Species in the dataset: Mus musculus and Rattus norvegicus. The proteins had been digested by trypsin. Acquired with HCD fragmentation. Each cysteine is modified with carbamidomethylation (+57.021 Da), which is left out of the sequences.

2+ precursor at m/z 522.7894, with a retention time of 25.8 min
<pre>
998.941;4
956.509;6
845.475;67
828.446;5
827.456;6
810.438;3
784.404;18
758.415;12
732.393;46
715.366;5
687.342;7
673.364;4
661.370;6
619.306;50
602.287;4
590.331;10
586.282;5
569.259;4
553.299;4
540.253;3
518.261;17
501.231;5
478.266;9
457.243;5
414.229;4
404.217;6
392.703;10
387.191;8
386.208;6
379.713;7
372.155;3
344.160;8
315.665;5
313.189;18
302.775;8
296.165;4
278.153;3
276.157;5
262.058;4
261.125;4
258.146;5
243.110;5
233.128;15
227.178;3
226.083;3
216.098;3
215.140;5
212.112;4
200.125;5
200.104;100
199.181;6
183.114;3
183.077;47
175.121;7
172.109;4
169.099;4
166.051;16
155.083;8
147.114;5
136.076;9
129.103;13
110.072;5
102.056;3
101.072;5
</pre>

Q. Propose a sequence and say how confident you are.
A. {"AQLLTNQEK": "99%"}

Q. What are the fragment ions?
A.
| m/z | ion |
|---|---|
| 101.072 | immonium Q |
| 102.056 | immonium E |
| 129.103 | y1-H2O+ |
| 147.114 | y1+ |
| 172.109 | a2+ |
| 183.077 | b2-NH3+ |
| 199.181 | internal LL-CO |
| 200.104 | b2+ |
| 215.140 | internal LT |
| 216.098 | internal TN |
| 227.178 | internal LL |
| 243.110 | internal NQ |
| 258.146 | y2-H2O+ |
| 276.157 | y2+ |
| 296.165 | b3-NH3+ |
| 313.189 | b3+ |
| 344.160 | internal TNQ |
| 372.155 | internal NQE |
| 386.208 | y3-H2O+ |
| 387.191 | y3-NH3+ |
| 404.217 | y3+ |
| 457.243 | internal LTNQ |
| 478.266 | y8-H2O++ |
| 501.231 | y4-NH3+ |
| 518.261 | y4+ |
| 602.287 | y5-NH3+ |
| 619.306 | y5+ |
| 715.366 | y6-NH3+ |
| 732.393 | y6+ |
| 828.446 | y7-NH3+ |
| 845.475 | y7+ |
| 956.509 | y8-NH3+ |

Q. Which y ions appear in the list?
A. y1, y2, y3, y4, y5, y6 and y7.

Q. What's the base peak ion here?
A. Peak m/z 200.104 -> b2+: the first 2 residues (AQ), charge 1+.

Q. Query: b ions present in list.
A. b2 and b3.